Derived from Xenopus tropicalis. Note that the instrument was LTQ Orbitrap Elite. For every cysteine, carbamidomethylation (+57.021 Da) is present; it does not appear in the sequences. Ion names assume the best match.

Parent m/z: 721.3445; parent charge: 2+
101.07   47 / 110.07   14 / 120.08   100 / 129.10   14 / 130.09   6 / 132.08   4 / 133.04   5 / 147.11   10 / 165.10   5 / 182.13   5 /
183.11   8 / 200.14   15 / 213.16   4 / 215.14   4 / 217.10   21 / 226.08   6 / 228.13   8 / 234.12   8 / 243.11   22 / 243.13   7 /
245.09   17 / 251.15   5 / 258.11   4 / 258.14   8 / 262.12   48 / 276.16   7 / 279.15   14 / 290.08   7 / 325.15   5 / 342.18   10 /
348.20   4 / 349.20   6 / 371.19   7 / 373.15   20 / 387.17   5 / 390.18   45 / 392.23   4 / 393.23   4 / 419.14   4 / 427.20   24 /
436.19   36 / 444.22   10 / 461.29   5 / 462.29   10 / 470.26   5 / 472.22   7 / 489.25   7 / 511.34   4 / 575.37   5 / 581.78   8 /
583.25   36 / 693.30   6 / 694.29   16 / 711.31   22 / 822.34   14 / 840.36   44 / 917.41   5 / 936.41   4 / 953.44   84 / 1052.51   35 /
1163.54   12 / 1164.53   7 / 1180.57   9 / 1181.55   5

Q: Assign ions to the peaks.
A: y1 +K (147.11), y2 +E (276.16), y3 +C (436.19), y4 +F (583.25), y5 +Q (711.31), y6 +E (840.36), y7 +L (953.44), y8 +V (1052.51), y9 +Q (1180.57), b2 +FN (262.12), b3 +Q (390.18), b4 +V (489.25), y1-H2O (129.10), y1-NH3 (130.09), y2-H2O (258.14), y5-H2O (693.30), y5-NH3 (694.29), y6-H2O (822.34), y7-NH3 (936.41), y9-NH3 (1163.54), y9-H2O^2 (581.78), b2-NH3 (245.09), b3-NH3 (373.15), b4-NH3 (472.22), a2 (234.12), internal QV-CO (200.14), internal VL (213.16), internal LE-CO (215.14), internal QV (228.13), internal NQ (243.11), internal LE (243.13), internal EQ (258.11), internal CE (290.08), internal NQV (342.18), internal LEQ (371.19), internal QVLE (470.26), Q immonium (101.07), F immonium (120.08), C(cam) immonium (133.04), y9-NH3 13C (1164.53), y9 13C (1181.55)

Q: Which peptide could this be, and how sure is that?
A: FNQVLEQFCEK
Match probability: 99%
Next best: none

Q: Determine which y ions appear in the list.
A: y1, y2, y3, y4, y5, y6, y7, y8 and y9.

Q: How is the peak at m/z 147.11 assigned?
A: The identity of the m/z 147.11 peak is y1: the last residue (K), charge 1+.

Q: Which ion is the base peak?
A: The peak at m/z 120.08 is assigned to F immonium, which represents the immonium ion of phenylalanine.